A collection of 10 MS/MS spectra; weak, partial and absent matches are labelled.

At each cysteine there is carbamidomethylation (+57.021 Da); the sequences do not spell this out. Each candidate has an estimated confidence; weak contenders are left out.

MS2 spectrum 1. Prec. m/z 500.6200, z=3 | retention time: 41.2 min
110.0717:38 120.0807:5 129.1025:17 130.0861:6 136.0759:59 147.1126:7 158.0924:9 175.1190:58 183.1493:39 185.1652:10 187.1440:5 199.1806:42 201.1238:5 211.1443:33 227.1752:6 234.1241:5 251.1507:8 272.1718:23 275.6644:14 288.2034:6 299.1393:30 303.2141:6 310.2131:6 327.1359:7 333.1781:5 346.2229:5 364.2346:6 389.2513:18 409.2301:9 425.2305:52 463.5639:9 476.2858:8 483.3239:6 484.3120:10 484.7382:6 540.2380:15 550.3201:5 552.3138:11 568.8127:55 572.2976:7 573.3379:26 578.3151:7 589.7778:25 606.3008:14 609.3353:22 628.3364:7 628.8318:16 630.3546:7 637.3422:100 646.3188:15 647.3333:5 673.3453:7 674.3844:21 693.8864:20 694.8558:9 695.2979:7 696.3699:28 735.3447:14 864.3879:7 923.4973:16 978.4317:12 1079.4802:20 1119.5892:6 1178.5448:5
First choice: ILHGRGGISGYTLR
How sure: near certain
Calculated monoisotopic mass: 1498.8368 Da; Bond coverage: 10 of 13; Observed mass: 1498.838 Da
Assignments: y1 = 175.12, y2 = 288.20, y3 = 389.25, y4 = 552.31, y5 = 609.34, y6 = 696.37, y9 = 923.50, y11²⁺ = 568.81, y12²⁺ = 637.34, y13²⁺ = 693.89, b2 = 227.18, b3 = 364.23, y1-NH3 = 158.09, y8-NH3²⁺ = 425.23, y11-NH3 = 1119.59, y12-H2O²⁺ = 628.34, y12-NH3²⁺ = 628.83, b3-H2O = 346.22, a2 = 199.18, int. IS = 201.12, int. LH = 251.15, immonium H = 110.07, immonium Y = 136.08

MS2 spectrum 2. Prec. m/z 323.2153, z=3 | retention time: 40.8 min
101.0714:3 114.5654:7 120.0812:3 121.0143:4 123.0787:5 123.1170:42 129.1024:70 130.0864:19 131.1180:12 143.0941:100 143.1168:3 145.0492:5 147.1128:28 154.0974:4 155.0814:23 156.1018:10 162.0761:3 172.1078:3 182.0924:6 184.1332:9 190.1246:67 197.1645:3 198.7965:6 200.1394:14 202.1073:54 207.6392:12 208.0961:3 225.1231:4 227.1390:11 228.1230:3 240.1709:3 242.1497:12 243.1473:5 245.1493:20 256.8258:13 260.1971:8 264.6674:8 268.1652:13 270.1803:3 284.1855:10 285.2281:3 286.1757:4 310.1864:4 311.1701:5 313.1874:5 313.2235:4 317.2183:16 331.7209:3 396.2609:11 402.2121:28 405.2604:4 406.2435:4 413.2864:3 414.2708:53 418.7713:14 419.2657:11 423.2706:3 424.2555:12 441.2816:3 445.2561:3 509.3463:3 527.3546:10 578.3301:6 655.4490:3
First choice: IQAKIPGLK
How sure: near certain
Calculated monoisotopic mass: 966.6226 Da; Bond coverage: 7 of 8; Observed mass: 966.624 Da
Assignments: y1 = 147.11, y2 = 260.20, y3 = 317.22, y4 = 414.27, y4²⁺ = 207.64, y5 = 527.35, y6 = 655.45, b2 = 242.15, b3 = 313.19, b4 = 441.28, y1-H2O = 129.10, y1-NH3 = 130.09, y4-H2O = 396.26, y8-NH3²⁺ = 419.27, b2-NH3 = 225.12, b4-H2O = 423.27, b4-NH3 = 424.26, a4 = 413.29, int. IPG = 268.17, int. AKI = 313.22, immonium Q = 101.07

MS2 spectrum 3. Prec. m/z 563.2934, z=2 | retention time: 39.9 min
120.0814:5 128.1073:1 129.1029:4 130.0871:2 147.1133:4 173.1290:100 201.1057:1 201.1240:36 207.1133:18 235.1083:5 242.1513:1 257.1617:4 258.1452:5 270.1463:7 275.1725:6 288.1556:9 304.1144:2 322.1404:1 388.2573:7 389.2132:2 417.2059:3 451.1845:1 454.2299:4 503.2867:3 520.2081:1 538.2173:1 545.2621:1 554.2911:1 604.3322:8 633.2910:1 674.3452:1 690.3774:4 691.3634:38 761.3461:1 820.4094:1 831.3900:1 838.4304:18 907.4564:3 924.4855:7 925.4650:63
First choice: SLSFSTN[Deamidated]LQK
How sure: near certain
Calculated monoisotopic mass: 1124.5714 Da; Bond coverage: 8 of 9; Observed mass: 1124.572 Da
Assignments: y1 = 147.11, y2 = 275.17, y3 = 388.26, y4 = 503.29, y5 = 604.33, y6 = 691.36, y7 = 838.43, y8 = 925.47, b2 = 201.12, b3 = 288.16, y1-H2O = 129.10, y1-NH3 = 130.09, y2-H2O = 257.16, y2-NH3 = 258.15, y8-H2O = 907.46, y8-H2O²⁺ = 454.23, b3-H2O = 270.15, a2 = 173.13, precursor-H2O²⁺ = 554.29, int. SF-CO = 207.11, int. SF = 235.11, int. LQ = 242.15, int. STN[Deamidated] = 304.11, int. SFS = 322.14, int. FSTN[Deamidated] = 451.18, immonium F = 120.08

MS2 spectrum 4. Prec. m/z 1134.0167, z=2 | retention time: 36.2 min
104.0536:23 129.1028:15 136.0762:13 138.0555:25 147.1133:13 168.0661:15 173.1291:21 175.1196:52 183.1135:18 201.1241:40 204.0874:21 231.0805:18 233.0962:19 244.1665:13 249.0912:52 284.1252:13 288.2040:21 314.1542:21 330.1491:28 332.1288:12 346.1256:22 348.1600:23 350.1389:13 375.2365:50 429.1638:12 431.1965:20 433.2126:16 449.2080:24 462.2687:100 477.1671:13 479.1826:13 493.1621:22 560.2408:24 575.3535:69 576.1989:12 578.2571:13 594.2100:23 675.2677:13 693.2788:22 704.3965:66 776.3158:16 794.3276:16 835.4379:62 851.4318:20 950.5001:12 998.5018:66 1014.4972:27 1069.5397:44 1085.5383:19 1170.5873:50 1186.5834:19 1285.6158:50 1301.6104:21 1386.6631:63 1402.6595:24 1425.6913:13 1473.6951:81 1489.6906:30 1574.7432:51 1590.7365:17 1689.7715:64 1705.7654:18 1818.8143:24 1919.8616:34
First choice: VTM[Oxidation]TEDTSTDTAYMELSSLR
How sure: near certain
Calculated monoisotopic mass: 2265.9981 Da; Bond coverage: 18 of 19; Observed mass: 2266.019 Da
Assignments: y1 = 175.12, y2 = 288.20, y3 = 375.24, y4 = 462.27, y5 = 575.35, y6 = 704.40, y7 = 835.44, y8 = 998.50, y9 = 1069.54, y10 = 1170.59, y11 = 1285.62, y12 = 1386.66, y13 = 1473.70, y14 = 1574.74, y15 = 1689.77, y16 = 1818.81, y17 = 1919.86, b2 = 201.12, b3 = 348.16, b4 = 449.21, b5 = 578.26, b6 = 693.28, b7 = 794.33, b2-H2O = 183.11, b3-H2O = 330.15, b4-H2O = 431.20, b5-H2O = 560.24, b6-H2O = 675.27, b7-H2O = 776.32, a2 = 173.13, int. TM[Oxidation]-H2O = 231.08, int. TM[Oxidation] = 249.09, int. TM[Oxidation]T-H2O = 332.13, int. TED = 346.13, int. TM[Oxidation]T = 350.14, int. TM[Oxidation]TE = 479.18, int. M[Oxidation]TED = 493.16, immonium M = 104.05, immonium Y = 136.08

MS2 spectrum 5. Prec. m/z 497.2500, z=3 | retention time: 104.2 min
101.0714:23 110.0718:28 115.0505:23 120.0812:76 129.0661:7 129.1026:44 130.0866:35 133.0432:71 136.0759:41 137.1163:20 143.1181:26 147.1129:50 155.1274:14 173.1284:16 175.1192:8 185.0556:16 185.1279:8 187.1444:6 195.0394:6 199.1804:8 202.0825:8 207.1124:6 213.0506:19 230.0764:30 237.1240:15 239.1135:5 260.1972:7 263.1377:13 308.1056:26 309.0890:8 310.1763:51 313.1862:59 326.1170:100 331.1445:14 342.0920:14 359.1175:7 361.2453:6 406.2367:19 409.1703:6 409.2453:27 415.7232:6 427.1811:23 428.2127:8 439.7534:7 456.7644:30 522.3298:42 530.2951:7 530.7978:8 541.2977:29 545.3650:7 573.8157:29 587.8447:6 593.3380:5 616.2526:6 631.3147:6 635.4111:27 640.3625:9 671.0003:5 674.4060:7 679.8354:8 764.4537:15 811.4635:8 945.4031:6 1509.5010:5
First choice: GGN[Deamidated]NSFTHEALTLK
How sure: likely
Runners-up: GGNN[Deamidated]SFTHEALTLK [long shot]
Observed mass: 1488.728 Da
Assignments under the best match: y1 = 147.11, y2 = 260.20, y3 = 361.25, y5 = 545.37, y6 = 674.41, y7 = 811.46, y7²⁺ = 406.24, y8²⁺ = 456.76, y9²⁺ = 530.30, y10²⁺ = 573.82, b2 = 115.05, b3 = 230.08, y1-H2O = 129.10, y1-NH3 = 130.09, y12-NH3²⁺ = 679.84, b3-NH3 = 213.05, a3 = 202.08, immonium H = 110.07, immonium F = 120.08, y9²⁺+i = 530.80

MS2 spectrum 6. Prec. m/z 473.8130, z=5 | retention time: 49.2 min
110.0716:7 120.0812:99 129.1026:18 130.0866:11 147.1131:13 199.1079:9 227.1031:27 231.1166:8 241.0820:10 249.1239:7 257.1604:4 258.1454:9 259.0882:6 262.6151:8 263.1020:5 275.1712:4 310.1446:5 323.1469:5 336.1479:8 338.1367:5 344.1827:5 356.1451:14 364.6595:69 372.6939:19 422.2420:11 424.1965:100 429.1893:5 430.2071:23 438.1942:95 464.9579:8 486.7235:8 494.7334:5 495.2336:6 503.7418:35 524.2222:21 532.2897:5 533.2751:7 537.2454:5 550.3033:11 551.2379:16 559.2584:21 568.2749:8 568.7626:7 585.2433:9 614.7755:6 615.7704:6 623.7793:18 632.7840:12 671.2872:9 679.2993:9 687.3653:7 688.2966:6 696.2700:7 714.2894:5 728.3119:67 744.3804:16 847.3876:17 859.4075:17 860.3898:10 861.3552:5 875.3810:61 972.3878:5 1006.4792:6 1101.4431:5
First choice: DRHDFGFPEEEFDGHQFQK
How sure: near certain
Calculated monoisotopic mass: 2364.0196 Da; Bond coverage: 14 of 18; Observed mass: 2364.029 Da
Assignments: y1 = 147.11, y2 = 275.17, y3 = 422.24, y4 = 550.30, y5 = 687.37, y5²⁺ = 344.18, y6 = 744.38, y6²⁺ = 372.69, y7 = 859.41, y7²⁺ = 430.21, y8 = 1006.48, y8²⁺ = 503.74, y10²⁺ = 632.78, b4 = 524.22, b4²⁺ = 262.62, b5 = 671.29, b5²⁺ = 336.15, b6 = 728.31, b6²⁺ = 364.66, b7 = 875.38, b7²⁺ = 438.19, b8²⁺ = 486.72, b9²⁺ = 551.24, y1-H2O = 129.10, y1-NH3 = 130.09, y2-H2O = 257.16, y2-NH3 = 258.15, y4-H2O = 532.29, y4-NH3 = 533.28, y8-H2O²⁺ = 494.73, y8-NH3²⁺ = 495.23, y9-H2O²⁺ = 559.26, y10-H2O²⁺ = 623.78, y11-H2O²⁺ = 688.30, b6-NH3²⁺ = 356.15, b7-H2O²⁺ = 429.19, b18-NH3²⁺ = 1101.44, a7 = 847.39, int. PE-CO = 199.11, int. PE = 227.10, int. DF = 263.10, int. GHQ = 323.15, immonium H = 110.07, immonium F = 120.08

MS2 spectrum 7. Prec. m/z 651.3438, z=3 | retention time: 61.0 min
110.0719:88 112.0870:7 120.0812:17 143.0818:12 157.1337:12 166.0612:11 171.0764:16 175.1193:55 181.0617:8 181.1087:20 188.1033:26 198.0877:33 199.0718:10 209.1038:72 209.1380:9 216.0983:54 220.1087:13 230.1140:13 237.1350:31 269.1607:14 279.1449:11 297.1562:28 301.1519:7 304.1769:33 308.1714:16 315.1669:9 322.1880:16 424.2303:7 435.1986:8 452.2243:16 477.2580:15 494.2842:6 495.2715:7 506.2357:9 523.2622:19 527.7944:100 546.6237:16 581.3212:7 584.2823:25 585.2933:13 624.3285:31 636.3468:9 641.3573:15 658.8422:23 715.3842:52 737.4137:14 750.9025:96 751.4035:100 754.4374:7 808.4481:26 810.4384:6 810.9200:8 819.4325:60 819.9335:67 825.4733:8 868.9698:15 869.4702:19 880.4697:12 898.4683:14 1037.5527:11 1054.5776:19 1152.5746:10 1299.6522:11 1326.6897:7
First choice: NTVHAIFDTQAIFYRR
How sure: near certain
Calculated monoisotopic mass: 1951.0064 Da; Bond coverage: 11 of 15; Observed mass: 1951.010 Da
Assignments: y1 = 175.12, y3 = 494.28, y4 = 641.36, y5 = 754.44, y6 = 825.47, y8 = 1054.58, y8²⁺ = 527.79, y10²⁺ = 658.84, y11²⁺ = 715.38, y12²⁺ = 750.90, y13²⁺ = 819.43, y13³⁺ = 546.62, y14²⁺ = 868.97, b2 = 216.10, b3 = 315.17, b4 = 452.22, b5 = 523.26, b6 = 636.35, y3-NH3 = 477.26, y4-NH3 = 624.33, y5-NH3 = 737.41, y6-NH3 = 808.45, y8-NH3 = 1037.55, y9-NH3 = 1152.57, y10-NH3 = 1299.65, y13-NH3²⁺ = 810.92, b2-H2O = 198.09, b2-NH3 = 199.07, b3-H2O = 297.16, b4-NH3 = 435.20, b5-NH3 = 506.24, a2 = 188.10, a4 = 424.23, a5 = 495.27, int. HA-CO = 181.11, int. HA = 209.10, int. VH-CO = 209.14, int. TQ = 230.11, int. VH = 237.14, int. TQA = 301.15, int. VHA = 308.17, int. HAI = 322.19, immonium H = 110.07, immonium R-NH3 = 112.09, immonium F = 120.08, y12²⁺+i = 751.40, y13²⁺+i = 819.93, y14²⁺+i = 869.47

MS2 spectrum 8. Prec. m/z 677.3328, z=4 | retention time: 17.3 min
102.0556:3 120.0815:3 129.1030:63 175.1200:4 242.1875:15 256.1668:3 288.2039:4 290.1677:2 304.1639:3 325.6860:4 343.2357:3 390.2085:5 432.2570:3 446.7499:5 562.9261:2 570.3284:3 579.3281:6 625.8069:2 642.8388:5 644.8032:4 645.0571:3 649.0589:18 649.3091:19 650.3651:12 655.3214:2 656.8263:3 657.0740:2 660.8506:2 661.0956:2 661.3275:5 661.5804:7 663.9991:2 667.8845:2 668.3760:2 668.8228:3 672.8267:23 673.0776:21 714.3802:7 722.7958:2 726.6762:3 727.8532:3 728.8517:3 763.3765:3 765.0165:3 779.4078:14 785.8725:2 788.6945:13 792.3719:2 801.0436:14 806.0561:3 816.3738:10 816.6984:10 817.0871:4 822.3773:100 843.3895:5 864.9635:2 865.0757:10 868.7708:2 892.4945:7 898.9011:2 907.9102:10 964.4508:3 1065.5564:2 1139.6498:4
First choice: IKTADRQYM[Oxidation]EGFNDELEAFKER
How sure: near certain
Calculated monoisotopic mass: 2705.2755 Da; Bond coverage: 18 of 21; Observed mass: 2705.302 Da
Assignments: y1 = 175.12, y2 = 304.16, y3 = 432.26, y4 = 579.33, y4²⁺ = 290.17, y5 = 650.37, y5²⁺ = 325.69, y6 = 779.41, y6²⁺ = 390.21, y7 = 892.49, y7²⁺ = 446.75, y10²⁺ = 625.81, y12²⁺ = 727.85, y13²⁺ = 792.37, y17³⁺ = 726.68, y18³⁺ = 765.02, y19³⁺ = 788.69, y20³⁺ = 822.38, y21³⁺ = 865.08, y21⁴⁺ = 649.06, b2 = 242.19, b3 = 343.24, b11²⁺ = 655.32, b12²⁺ = 728.85, b13²⁺ = 785.87, b14²⁺ = 843.39, b15²⁺ = 907.91, b16²⁺ = 964.45, b6-NH3 = 668.38, b15-H2O²⁺ = 898.90, precursor-CH4SO⁴⁺ = 661.33, precursor-H2O⁴⁺ = 672.83, precursor-NH3⁴⁺ = 673.08, immonium E = 102.06, immonium F = 120.08, y21⁴⁺+i = 649.31, precursor-CH4SO⁴⁺+i = 661.58

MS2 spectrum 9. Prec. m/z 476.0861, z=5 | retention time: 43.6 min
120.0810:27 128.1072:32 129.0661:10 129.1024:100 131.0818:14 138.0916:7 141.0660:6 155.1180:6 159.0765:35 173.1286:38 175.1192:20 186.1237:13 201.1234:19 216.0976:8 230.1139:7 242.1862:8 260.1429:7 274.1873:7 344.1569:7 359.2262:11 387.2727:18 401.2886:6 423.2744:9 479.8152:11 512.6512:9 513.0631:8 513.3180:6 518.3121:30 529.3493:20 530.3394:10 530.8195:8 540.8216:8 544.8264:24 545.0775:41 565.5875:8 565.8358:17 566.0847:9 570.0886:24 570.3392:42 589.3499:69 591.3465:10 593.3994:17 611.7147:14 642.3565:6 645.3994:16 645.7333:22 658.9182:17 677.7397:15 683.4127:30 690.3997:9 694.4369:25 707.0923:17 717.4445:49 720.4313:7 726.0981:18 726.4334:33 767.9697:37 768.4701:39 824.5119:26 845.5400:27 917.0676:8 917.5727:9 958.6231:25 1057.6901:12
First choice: VTGANTGKIFAMKVLKKAMIVR
How sure: near certain
Calculated monoisotopic mass: 2375.3909 Da; Bond coverage: 19 of 21; Observed mass: 2375.394 Da
Assignments: y1 = 175.12, y2 = 274.19, y3 = 387.27, y4 = 518.31, y5 = 589.35, y6 = 717.44, y6²⁺ = 359.23, y7 = 845.54, y7²⁺ = 423.27, y8 = 958.62, y8²⁺ = 479.82, y9 = 1057.69, y9²⁺ = 529.35, y10²⁺ = 593.40, y11²⁺ = 658.92, y12²⁺ = 694.44, y13²⁺ = 767.97, y14²⁺ = 824.51, y16²⁺ = 917.07, y16³⁺ = 611.71, y17³⁺ = 645.40, y18³⁺ = 683.41, y19³⁺ = 707.09, y20³⁺ = 726.10, b2 = 201.12, a2 = 173.13, int. GA = 129.07, int. TG-CO = 131.08, int. TG-H2O = 141.07, int. TG = 159.08, int. GK = 186.12, int. NT = 216.10, int. TGA = 230.11, int. KI = 242.19, int. MK = 260.14, int. TGAN = 344.16, immonium F = 120.08, y17³⁺+i = 645.73, y20³⁺+i = 726.43, y13²⁺+i = 768.47, y16²⁺+i = 917.57

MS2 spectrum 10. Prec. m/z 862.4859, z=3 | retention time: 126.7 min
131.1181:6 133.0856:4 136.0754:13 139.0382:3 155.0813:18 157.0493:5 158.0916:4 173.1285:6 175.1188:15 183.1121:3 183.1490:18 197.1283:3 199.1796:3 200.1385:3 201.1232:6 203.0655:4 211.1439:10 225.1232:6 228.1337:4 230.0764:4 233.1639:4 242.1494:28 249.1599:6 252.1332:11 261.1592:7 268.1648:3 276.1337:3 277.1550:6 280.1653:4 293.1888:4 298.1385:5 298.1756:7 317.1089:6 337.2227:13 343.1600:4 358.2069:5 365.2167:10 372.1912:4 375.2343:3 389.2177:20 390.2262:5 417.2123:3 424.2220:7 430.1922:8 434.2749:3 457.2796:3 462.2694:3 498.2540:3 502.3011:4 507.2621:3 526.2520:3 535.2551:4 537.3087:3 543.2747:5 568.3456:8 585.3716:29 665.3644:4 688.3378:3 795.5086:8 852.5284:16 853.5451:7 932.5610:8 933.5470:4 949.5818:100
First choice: LQFLYLSDNLLDSIPGPLPLSLR with an M+1 precursor
How sure: very likely
Calculated monoisotopic mass: 2583.4312 Da; Bond coverage: 10 of 22; Observed mass: 2584.436 Da (M+1 peak)
Assignments: y1 = 175.12, y3 = 375.23, y5 = 585.37, y5²⁺ = 293.19, y7 = 795.51, y8 = 852.53, y9 = 949.58, b2 = 242.15, b3 = 389.22, b4 = 502.30, b5 = 665.36, y1-NH3 = 158.09, y3-NH3 = 358.21, y5-NH3 = 568.35, y9-NH3 = 932.56, b2-NH3 = 225.12, b3-NH3 = 372.19, int. PG = 155.08, int. LS-CO = 173.13, int. LS-H2O = 183.11, int. IP-CO = 183.15, int. NL-CO = 200.14, int. LS = 201.12, int. SD = 203.07, int. IP = 211.14, int. NL = 228.13, int. DN = 230.08, int. FL-CO = 233.16, int. LY-CO = 249.16, int. PGP = 252.13, int. FL = 261.16, int. IPG = 268.16, int. QF = 276.13, int. LY = 277.16, int. SIP-H2O = 280.17, int. SIP = 298.18, int. SDN = 317.11, int. DNL = 343.16, int. IPGP = 365.22, int. FLY = 424.22, int. LSDN = 430.19, int. PGPLP = 462.27, int. FLYL = 537.31, immonium Y = 136.08

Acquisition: The analysed material came from Homo sapiens. The digestion used trypsin. The peptide ions were fragmented by HCD.